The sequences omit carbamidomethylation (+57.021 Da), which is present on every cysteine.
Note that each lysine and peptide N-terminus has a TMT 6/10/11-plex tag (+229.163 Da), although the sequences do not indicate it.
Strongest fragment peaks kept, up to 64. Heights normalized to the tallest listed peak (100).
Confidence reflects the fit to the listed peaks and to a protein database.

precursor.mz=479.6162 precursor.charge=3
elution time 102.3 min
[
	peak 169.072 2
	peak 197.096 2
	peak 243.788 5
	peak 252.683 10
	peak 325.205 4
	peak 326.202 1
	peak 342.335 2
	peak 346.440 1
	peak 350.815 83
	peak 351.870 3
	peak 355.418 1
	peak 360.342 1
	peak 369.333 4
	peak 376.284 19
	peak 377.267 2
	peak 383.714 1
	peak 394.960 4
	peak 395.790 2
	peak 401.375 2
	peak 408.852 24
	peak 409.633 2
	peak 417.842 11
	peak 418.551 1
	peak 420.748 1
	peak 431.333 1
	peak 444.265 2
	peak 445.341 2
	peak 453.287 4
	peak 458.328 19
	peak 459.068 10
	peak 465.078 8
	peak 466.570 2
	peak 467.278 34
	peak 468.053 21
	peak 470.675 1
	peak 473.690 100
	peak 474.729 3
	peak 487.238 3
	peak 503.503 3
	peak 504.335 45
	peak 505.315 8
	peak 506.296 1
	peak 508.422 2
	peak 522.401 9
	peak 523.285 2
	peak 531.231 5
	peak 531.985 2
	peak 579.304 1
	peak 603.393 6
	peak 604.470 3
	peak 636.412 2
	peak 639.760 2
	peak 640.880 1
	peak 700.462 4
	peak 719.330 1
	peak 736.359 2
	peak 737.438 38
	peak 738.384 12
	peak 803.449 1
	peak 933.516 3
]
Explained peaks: y1 +K = 376.284, y2 +Q = 504.335, y3 +V = 603.393, y4 +P = 700.462, b3 +AFM = 579.304, b7 = 933.516, y6-H2O 2+ = 420.748
Top hit: AFMGTPVQK (fairly high)
Monoisotopic mass: 1435.8263 Da; Intensity explained: 14%; Species: Homo sapiens; Precursor neutral mass: 1435.827 Da; Stretches of unproven order: A1-M3, G4-T5

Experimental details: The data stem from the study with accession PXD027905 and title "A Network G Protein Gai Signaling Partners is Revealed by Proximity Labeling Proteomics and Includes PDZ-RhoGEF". Origin (species): Homo sapiens. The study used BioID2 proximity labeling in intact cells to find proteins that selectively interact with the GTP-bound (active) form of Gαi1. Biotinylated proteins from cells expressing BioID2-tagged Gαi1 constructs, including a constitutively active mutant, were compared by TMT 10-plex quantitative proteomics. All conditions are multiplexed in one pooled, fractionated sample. Digestion was done with trypsin. Instrument = Orbitrap Fusion; fragmentation = CID.